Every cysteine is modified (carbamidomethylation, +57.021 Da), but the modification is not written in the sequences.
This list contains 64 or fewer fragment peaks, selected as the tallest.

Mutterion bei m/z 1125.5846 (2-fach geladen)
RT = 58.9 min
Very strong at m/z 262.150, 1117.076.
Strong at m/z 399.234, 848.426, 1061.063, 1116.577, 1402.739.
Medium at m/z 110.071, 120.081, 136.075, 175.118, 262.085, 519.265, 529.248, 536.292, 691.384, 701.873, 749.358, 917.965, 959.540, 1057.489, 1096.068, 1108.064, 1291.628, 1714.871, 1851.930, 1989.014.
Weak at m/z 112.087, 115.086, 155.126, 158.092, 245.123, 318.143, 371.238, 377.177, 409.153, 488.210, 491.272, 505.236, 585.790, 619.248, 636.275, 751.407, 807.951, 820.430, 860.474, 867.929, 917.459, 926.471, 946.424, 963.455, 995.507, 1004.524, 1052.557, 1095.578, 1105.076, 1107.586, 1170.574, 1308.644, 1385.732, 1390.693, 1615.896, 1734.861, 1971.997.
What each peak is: 110.07 immonium H | 112.09 immonium R-NH3 | 158.09 y1-NH3 | 175.12 y1 | 245.12 y2-NH3 | 262.15 y2 | 371.24 a3 | 377.18 y3 | 399.23 b3 | 488.21 y4-NH3 | 505.24 y4 | 519.27 b4-NH3 | 536.29 b4 | 619.25 y5-NH3 | 636.28 y5 | 701.87 b12++ | 749.36 y6 | 751.41 b13++ | 807.95 b14++ | 848.43 y7 | 860.47 b7 | 917.46 y16-H2O++ | 917.97 y16-NH3++ | 926.47 y16++ | 946.42 y8-NH3 | 959.54 b8 | 963.46 y8 | 995.51 y17-H2O++ | 1004.52 y17++ | 1052.56 y18-NH3++ | 1061.06 y18++ | 1116.58 precursor-H2O++ | 1117.08 precursor-NH3++ | 1291.63 y11 | 1390.69 y12 | 1402.74 b12 | 1714.87 y15 | 1851.93 y16 | 1972.00 b17-NH3 | 1989.01 b17
ID: ELRHPNIVSLQDVLMQDSR
ID confidence: very strong
Competing matches: none found
PTMs: none
Chemical formula: C95H160N30O31S
Theoretical neutral mass: 2249.1586 Da
Intensity explained: 84%
Organism: Homo sapiens
Observed mass: 2249.155 Da

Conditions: organism=Homo sapiens. Sample conditions: strain: HEK293; material: cells; extract: total proteome; method: SILAC labelling; fraction: 06. Proteolysis was carried out with trypsin. The experiment used HCD for fragmentation.